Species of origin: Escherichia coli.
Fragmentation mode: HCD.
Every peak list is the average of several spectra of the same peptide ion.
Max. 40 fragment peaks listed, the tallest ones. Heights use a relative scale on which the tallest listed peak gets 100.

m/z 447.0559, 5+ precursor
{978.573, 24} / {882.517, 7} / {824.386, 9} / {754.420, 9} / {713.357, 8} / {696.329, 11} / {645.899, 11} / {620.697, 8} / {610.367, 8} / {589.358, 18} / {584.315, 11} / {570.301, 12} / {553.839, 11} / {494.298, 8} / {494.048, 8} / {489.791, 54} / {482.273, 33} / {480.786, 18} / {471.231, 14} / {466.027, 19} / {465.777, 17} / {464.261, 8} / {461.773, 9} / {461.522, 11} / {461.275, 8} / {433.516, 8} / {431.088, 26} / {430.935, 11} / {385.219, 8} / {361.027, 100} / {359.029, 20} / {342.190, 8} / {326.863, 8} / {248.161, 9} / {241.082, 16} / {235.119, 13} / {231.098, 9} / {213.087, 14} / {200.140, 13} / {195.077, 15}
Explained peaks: 248.161 y2, 385.219 y3, 482.273 y4, 610.367 y5, 978.573 y9, 489.791 y9(2+), 326.863 y9(3+), 553.839 y10(2+), 589.358 y11(2+), 645.899 y12(2+), 430.935 y12(3+), 620.697 y17(3+), 464.261 y4-H2O, 480.786 y9-H2O(2+), 241.082 b2-H2O, 696.329 b6-H2O, 824.386 b7-H2O, 231.098 a2, 200.140 int AK, 235.119 int PH, 342.190 int RGQ, 471.231 int ERGQ
Best hit: EEIERGQVLAKPGTIKPHTK
Probability correct: 0.90
Modified residues: none; Elemental formula: C98H167N29O30; Monoisotopic mass: 2230.2434 Da; Bonds covered: 9 of 19